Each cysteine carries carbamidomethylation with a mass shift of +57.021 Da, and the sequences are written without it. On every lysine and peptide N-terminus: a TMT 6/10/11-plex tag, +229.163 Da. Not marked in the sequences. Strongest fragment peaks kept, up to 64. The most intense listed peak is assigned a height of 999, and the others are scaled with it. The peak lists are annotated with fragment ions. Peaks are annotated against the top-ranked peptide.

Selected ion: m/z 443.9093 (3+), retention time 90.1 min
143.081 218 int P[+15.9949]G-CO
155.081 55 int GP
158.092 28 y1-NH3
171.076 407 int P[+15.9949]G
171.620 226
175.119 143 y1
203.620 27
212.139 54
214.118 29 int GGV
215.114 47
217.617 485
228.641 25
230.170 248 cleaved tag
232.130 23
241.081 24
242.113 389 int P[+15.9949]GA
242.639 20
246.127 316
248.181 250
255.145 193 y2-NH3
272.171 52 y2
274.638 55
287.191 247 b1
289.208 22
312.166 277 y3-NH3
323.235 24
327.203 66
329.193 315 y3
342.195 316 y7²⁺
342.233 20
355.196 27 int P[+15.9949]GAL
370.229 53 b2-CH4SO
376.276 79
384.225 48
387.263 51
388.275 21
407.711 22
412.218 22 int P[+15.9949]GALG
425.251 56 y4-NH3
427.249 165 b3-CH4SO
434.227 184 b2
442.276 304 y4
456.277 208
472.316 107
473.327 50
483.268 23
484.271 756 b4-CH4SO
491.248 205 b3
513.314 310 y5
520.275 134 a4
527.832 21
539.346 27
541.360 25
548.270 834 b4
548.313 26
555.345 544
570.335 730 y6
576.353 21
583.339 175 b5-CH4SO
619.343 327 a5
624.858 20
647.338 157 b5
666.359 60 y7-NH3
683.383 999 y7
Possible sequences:
1. GM[+15.9949]GGVP[+15.9949]GALGPR [good, 90%]
Formula: C53[13C]4H97N16[15N]O17S
Calculated mass: 1328.7074 Da
Explained intensity: 74%
Precursor neutral mass: 1328.706 Da
Stretches of unproven order: none

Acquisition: In terms of species, the sample is from Homo sapiens. Sample conditions: material: lung tissue; clinical group: never-smoker lung adenocarcinoma without EGFR or ALK alteration; extract: tryptic peptides, high-pH reversed-phase fraction, global proteome; fraction: 10. The proteins underwent trypsin digestion. MS2 spectra: HCD, acquired on Q Exactive.